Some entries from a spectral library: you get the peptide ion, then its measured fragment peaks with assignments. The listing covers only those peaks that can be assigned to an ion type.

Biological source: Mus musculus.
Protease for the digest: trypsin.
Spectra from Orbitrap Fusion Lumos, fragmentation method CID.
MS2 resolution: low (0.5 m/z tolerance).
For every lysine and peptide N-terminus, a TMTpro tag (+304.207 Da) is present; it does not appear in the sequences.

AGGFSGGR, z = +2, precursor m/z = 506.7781
839.5,7(b7 iso1)  838.4,48(b7)  781.4,35(b6)  724.3,30(b5)
638.4,5(y7 iso1)  637.2,91(y7)  580.2,25(y6)  523.2,29(y5)
497.8,100(parent-H2O(2+))  490.3,27(b3)  433.1,6(b2)  377.0,5(y4 iso1)
376.1,76(y4)  359.1,5(y4-NH3)  358.2,5(y4-H2O)  348.1,9(a1)
272.0,15(y3-NH3)  215.1,5(y2-NH3)
Conf.: very high, 99%

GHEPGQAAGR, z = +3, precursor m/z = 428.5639
657.3,6(y7 iso1)  656.3,43(y7)  629.5,4(b3 iso1)  628.3,39(b3)
560.1,3(y6 iso1)  559.2,5(y6)  500.1,3(b2 iso1)  499.1,21(b2)
422.5,37(parent-H2O(3+))  374.0,9(y4)  328.7,100(y7(2+))  314.6,54(b3(2+))
303.1,4(y3)  250.3,19(b2(2+))
Conf.: very high, 99%

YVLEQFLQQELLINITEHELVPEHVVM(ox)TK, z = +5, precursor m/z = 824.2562
1380.0,3(b20(2+))  1325.8,7(b8)  1323.5,10(b19(2+))  1198.7,7(b7 iso1)
1197.6,14(b7)  1140.5,10(b26(3+))  1125.9,11(b16(2+))  1103.8,9(y25(3+))
1085.5,5(b6 iso1)  1084.5,12(b6)  1061.2,24(y24(3+))  1012.1,49(y23(3+))
974.4,89(y22(3+))  938.6,5(b5 iso1)  937.5,29(b5)  931.7,100(y21(3+))
889.1,86(y20(3+))  846.0,75(y19(3+))  808.3,64(y18(3+))  798.6,4(y4)
770.6,94(y17(3+))  737.0,7(y10(2+))  732.8,63(y16(3+))  699.3,8(y3)
680.6,82(b3 or y9(2+))  657.1,27(y14(3+))  631.0,88(y8(2+))  567.3,13(b2)
552.3,4(y2)  468.2,5(b1)  451.2,4(y1)
Conf.: very high, 99%